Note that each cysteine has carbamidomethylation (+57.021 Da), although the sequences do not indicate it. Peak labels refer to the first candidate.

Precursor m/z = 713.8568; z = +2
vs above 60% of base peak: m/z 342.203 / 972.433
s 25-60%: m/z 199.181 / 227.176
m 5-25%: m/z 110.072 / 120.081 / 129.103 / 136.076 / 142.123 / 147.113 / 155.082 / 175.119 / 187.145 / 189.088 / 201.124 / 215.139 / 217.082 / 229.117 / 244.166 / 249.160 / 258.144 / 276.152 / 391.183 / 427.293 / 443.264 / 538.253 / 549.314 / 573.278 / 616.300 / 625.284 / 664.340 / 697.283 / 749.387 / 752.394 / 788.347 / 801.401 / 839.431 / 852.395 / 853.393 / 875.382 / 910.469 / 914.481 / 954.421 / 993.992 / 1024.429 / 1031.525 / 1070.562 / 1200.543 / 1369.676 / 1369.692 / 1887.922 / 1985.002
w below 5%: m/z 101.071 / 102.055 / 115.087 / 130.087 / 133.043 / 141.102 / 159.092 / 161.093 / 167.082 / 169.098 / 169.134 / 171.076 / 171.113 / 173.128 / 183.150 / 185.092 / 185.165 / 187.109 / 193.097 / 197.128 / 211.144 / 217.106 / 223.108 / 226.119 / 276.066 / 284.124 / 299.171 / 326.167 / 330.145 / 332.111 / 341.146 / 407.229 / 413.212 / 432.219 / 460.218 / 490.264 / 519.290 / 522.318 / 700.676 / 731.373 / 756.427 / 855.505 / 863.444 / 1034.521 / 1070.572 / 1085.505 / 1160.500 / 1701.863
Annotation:
ion	m/z
y1 +K	147.113
y2 +E	276.152
y3 +D	391.183
y4 +F	538.253
y5 +S	625.284
y6 +Y	788.347
y7 +S	875.382
y8 +P	972.433
y10 +DL	1200.543
b2 +LL	227.176
b3 +D	342.203
y1-H2O	129.103
y1-NH3	130.087
y2-H2O	258.144
y8-H2O	954.421
a2	199.181
PS-H2O internal	167.082
LP-CO internal	183.150
PS internal	185.092
LD-CO internal	201.124
LP internal	211.144
LD internal	229.117
PSYSFD internal	697.283
Imm-E	102.055
Imm-F	120.081
Imm-Y	136.076
Best match: LLDLPSYSFDEK
How sure: 99%
Modified residues: none; Calculated monoisotopic mass: 1425.7028 Da; Share of listed intensity explained: 51%; Neutral mass: 1425.699 Da

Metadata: Sample origin: Sordaria macrospora. Proteins were subjected to digestion with trypsin. For these measurements the instrument was Q Exactive HF. The software merged each recognised isotope cluster into one peak at charge 1.